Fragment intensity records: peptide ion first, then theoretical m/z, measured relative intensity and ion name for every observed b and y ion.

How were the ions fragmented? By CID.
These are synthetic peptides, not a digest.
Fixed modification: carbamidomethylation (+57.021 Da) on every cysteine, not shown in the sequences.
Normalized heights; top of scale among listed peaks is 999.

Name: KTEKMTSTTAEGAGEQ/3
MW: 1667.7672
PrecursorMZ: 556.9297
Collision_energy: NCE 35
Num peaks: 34
230.150 1 b2
244.147 1 b4(2+)
276.119 5 y2
309.668 1 b5(2+)
333.140 26 y3
359.193 2 b3
360.191 3 b6(2+)
403.707 2 b7(2+)
404.178 6 y4
454.231 6 b8(2+)
461.199 27 y5
487.287 2 b4
504.755 14 b9(2+)
540.274 26 b10(2+)
590.242 12 y6
604.795 51 b11(2+)
618.328 2 b5
633.306 18 b12(2+)
655.798 1 y13(2+)
661.279 9 y7
668.824 139 b13(2+)
697.335 47 b14(2+)
719.376 1 b6
720.320 1 y14(2+)
761.856 999 b15(2+)
762.326 999 y8
770.843 7 y15(2+)
806.408 1 b7
863.374 1 y9
907.455 1 b8
950.406 1 y10
1008.503 1 b9
1079.540 1 b10
1208.583 1 b11

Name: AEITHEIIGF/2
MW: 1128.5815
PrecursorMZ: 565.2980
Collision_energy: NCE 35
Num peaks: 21
166.086 84 y1
201.087 17 b2
223.108 473 y2
314.171 6 b3
336.192 291 y3
397.706 10 b7(2+)
415.219 6 b4
449.276 7 y4
454.248 35 b8(2+)
465.258 28 y8(2+)
482.759 90 b9(2+)
552.278 12 b5
578.318 5 y5
681.320 18 b6
715.377 10 y6
794.404 605 b7
816.425 28 y7
907.488 999 b8
929.509 45 y8
964.510 228 b9
1058.552 1 y9

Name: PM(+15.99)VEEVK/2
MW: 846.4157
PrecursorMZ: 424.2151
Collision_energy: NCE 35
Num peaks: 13
147.113 152 y1
245.095 194 b2
246.181 999 y2
302.171 16 y5(2+)
344.164 127 b3
375.224 69 y3
375.689 69 y6(2+)
473.206 94 b4
504.266 75 y4
602.249 902 b5
603.335 623 y5
701.317 142 b6
750.370 117 y6

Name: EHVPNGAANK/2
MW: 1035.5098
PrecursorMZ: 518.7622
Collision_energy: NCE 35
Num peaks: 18
147.113 9 y1
261.156 12 y2
267.109 132 b2
289.140 3 b5(2+)
332.193 6 y3
336.177 3 y7(2+)
353.169 9 b7(2+)
366.177 454 b3
403.230 7 y4
454.241 30 y9(2+)
460.251 20 y5
577.273 3 b5
634.294 32 b6
671.347 999 y7
705.331 8 b7
770.416 188 y8
776.369 10 b8
890.411 24 b9

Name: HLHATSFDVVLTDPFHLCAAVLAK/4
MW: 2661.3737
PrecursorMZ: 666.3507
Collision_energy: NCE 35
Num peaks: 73
187.436 1 b5(3+)
216.447 5 b6(3+)
230.127 3 b4(2+)
251.150 9 b2
251.173 9 y5(2+)
280.651 6 b5(2+)
324.167 15 b6(2+)
328.188 7 y9(3+)
331.234 5 y3
366.707 17 y7(2+)
377.211 12 y10(3+)
388.209 22 b3
397.701 40 b7(2+)
407.552 29 b11(3+)
409.562 24 y11(3+)
423.249 27 y8(2+)
430.302 22 y4
441.235 21 b12(3+)
447.904 25 y12(3+)
455.214 194 b8(2+)
459.246 28 b4
479.577 44 b13(3+)
481.587 15 y13(3+)
491.779 44 y9(2+)
501.340 50 y5
504.749 777 b9(2+)
519.282 43 y14(3+)
552.304 101 y15(3+)
554.283 831 b10(2+)
560.294 61 b5
572.377 33 y6
585.327 63 y16(3+)
606.637 40 b16(3+)
610.825 603 b11(2+)
613.839 232 y11(2+)
623.669 44 y17(3+)
644.332 220 b17(3+)
661.349 14 b12(2+)
672.692 8 y18(3+)
697.675 17 b18(3+)
701.703 22 y19(3+)
718.862 97 b13(2+)
721.354 71 b19(3+)
721.877 688 y13(2+)
732.407 39 y7
735.385 42 y20(3+)
745.034 25 b20(3+)
767.388 30 b14(2+)
778.419 999 y14(2+)
794.394 47 b7
804.751 37 y22(3+)
815.751 48 b22(3+)
827.953 576 y15(2+)
839.430 22 b23(3+)
840.923 41 b15(2+)
842.446 37 y23(3+)
845.491 89 y8
877.487 159 y16(2+)
909.421 81 b8
909.452 81 b16(2+)
935.001 65 y17(2+)
982.550 14 y9
1008.490 114 b9
1008.535 114 y18(2+)
1046.010 15 b18(2+)
1052.051 9 y19(2+)
1081.528 5 b19(2+)
1102.575 7 y20(2+)
1107.558 48 b10
1129.619 9 y10
1166.581 14 b21(2+)
1220.642 3 b11
1442.746 6 y13

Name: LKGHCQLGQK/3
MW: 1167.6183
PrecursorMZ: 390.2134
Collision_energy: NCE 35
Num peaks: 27
147.113 48 y1
150.108 1 b3(2+)
218.637 43 b4(2+)
223.142 8 y4(2+)
242.186 40 b2
275.171 22 y2
298.652 47 b5(2+)
299.208 47 b3
332.193 132 y3
362.682 127 b6(2+)
367.187 282 y6(2+)
419.224 95 b7(2+)
435.716 16 y7(2+)
436.267 96 b4
445.277 88 y4
447.734 79 b8(2+)
464.227 999 y8(2+)
511.764 156 b9(2+)
528.274 435 y9(2+)
573.336 31 y5
596.297 25 b5
724.356 16 b6
733.366 54 y6
837.440 2 b7
870.425 1 y7
894.461 5 b8
927.447 8 y8

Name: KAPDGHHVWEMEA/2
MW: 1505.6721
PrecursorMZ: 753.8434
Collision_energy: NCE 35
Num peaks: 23
350.138 38 y3
372.183 31 b7(2+)
412.219 115 b4
469.241 12 b5
479.181 45 y4
579.278 114 b10(2+)
606.299 79 b6
644.798 394 b11(2+)
654.277 166 y11(2+)
665.260 144 y5
689.796 150 y12(2+)
709.320 999 b12(2+)
743.358 69 b7
842.427 191 b8
901.387 98 y7
1028.506 88 b9
1038.446 15 y8
1095.468 126 y9
1157.549 68 b10
1210.495 14 y10
1288.589 32 b11
1307.547 127 y11
1378.584 37 y12

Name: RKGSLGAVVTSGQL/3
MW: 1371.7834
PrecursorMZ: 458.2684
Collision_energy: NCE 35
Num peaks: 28
132.102 24 y1
143.105 1 b2(2+)
215.132 1 b4(2+)
260.160 17 y2
271.674 2 b5(2+)
285.203 2 b2
300.185 57 b6(2+)
317.182 12 y3
335.703 9 b7(2+)
342.225 3 b3
385.238 62 b8(2+)
404.214 27 y4
429.257 11 b4
434.772 140 b9(2+)
485.296 137 b10(2+)
505.262 22 y5
528.812 325 b11(2+)
542.341 3 b5
557.322 127 b12(2+)
599.362 4 b6
604.330 14 y6
608.848 2 y13(2+)
621.352 999 b13(2+)
670.399 5 b7
703.398 30 y7
769.468 3 b8
868.536 1 b9
1113.637 1 b12